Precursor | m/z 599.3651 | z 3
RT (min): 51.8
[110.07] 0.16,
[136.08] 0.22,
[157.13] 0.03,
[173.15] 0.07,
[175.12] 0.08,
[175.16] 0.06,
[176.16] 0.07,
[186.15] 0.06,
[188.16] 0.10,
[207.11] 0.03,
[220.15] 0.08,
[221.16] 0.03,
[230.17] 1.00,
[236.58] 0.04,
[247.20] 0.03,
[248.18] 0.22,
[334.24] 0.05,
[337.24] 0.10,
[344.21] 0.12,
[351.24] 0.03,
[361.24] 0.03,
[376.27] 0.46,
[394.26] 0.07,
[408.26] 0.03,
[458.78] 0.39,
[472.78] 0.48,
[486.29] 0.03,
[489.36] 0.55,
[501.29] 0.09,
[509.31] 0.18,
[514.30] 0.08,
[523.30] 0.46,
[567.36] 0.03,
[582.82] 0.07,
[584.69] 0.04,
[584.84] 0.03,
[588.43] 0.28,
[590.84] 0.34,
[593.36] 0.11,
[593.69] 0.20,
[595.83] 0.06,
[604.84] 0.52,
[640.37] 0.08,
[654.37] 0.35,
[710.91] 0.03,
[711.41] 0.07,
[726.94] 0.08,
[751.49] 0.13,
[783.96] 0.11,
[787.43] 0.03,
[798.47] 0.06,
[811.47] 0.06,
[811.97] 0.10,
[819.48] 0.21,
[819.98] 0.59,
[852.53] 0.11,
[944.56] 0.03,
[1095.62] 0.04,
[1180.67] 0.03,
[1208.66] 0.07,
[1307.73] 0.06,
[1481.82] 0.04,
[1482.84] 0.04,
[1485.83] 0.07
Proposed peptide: [TMT6plex]-NK[TMT6plex]NETYVLK[TMT6plex]
Confidence: 99%
Lower-ranked matches: -
Modifications: a TMT 6/10/11-plex tag on the N-terminus, a TMT 6/10/11-plex tag on K2 and a TMT 6/10/11-plex tag on K9
Chemical formula: C73[13C]12H141N16[15N]3O22
Matched intensity: 58%
Cleavages seen: 8 of 8
From protein: Telomere-associated protein RIF1 (Rif1, Q6PR54)
Protein positions: 243-251
Species: Mus musculus
Precursor neutral mass: 1795.073 Da
Fragment ions: 136.08 [Y immonium], 230.17 [intact tag], 344.21 [b1], 351.24 [b2 2+], 376.27 [y1], 408.26 [b3 2+], 472.78 [b4 2+], 489.36 [y2], 514.30 [b5-H2O 2+], 523.30 [b5 2+], 588.43 [y3], 593.36 [parent-H2O 3+], 593.69 [parent-NH3 3+], 595.83 [b6-H2O 2+], 604.84 [b6 2+], 654.37 [b7 2+], 710.91 [b8 2+], 726.94 [y8 2+], 751.49 [y4], 852.53 [y5], 944.56 [b4], 1095.62 [y7], 1180.67 [a6], 1208.66 [b6], 1307.73 [b7]

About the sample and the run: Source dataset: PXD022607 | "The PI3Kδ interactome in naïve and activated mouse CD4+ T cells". Sample origin: Mus musculus. Sample conditions: material: CD4+ T cell blasts; extract: streptavidin affinity purification; mixed: p110δ-AviTag vs control pull-down, unstimulated vs TCR-stimulated. Protein digestion was performed with trypsin. Fragmentation by HCD; spectra measured on Q Exactive Plus.